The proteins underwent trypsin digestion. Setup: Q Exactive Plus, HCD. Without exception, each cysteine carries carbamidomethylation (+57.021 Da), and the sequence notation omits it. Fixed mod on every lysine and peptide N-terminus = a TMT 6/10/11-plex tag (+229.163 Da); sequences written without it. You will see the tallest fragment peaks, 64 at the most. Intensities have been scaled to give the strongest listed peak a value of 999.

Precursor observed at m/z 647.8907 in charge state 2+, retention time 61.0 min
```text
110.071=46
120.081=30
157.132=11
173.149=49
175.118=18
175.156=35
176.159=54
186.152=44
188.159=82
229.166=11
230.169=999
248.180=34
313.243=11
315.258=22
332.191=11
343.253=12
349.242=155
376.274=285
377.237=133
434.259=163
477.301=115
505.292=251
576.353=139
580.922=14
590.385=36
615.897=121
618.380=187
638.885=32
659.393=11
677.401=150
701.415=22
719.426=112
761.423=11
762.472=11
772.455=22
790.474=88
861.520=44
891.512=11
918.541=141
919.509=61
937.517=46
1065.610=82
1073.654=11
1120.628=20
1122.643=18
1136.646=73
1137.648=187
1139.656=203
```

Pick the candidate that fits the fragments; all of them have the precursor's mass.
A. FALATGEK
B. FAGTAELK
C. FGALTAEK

C, FGALTAEK.

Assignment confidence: 0.99
Fragment annotation:
Imm-F 120.08
whole tag 230.17
a1 349.24
y1 376.27
b1 377.24
b2 434.26
a3 477.30
b3 505.29
y3 576.35
a4 590.39
b4 618.38
prec-H2O^2+ 638.89
y4-H2O 659.39
y4 677.40
b5-H2O 701.42
b5 719.43
b6-H2O 772.46
y6 861.52
a7 891.51
y7 918.54
b7 919.51